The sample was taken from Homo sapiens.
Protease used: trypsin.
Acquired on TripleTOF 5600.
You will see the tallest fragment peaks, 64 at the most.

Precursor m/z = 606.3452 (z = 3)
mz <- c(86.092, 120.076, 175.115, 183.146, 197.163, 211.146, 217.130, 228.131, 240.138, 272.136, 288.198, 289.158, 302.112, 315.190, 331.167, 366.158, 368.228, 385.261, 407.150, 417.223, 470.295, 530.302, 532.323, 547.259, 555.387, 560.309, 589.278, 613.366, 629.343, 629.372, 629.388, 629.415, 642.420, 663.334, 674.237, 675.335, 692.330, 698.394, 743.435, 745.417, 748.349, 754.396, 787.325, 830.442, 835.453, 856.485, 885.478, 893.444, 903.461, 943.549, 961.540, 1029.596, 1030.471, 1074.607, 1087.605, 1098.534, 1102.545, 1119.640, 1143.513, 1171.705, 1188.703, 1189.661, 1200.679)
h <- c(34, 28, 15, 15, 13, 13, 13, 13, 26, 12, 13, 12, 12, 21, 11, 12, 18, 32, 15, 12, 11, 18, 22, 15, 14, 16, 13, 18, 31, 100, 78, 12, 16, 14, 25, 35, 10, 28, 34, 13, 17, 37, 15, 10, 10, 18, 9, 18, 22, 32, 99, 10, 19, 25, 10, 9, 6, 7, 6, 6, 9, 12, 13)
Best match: KLISISFGDLNPFPLR [secure]
Mods: none
Molecular formula: C86H137N21O22
Precursor error: -6.0 ppm
Share of listed intensity explained: 31%
Bonds covered: 8 of 15
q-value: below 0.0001
Protein: TBC1 domain family member 2B (TBC1D2B, Q9UPU7)
Location: 900-915
Measured neutral mass: 1816.014 Da
Labelled peaks:
y2: 288.198
y5 2+: 315.190
y3-NH3: 368.228
y3: 385.261
y4: 532.323
b5: 555.387
y5: 629.372
b6: 642.420
y6: 743.435
b9: 961.540
b10: 1074.607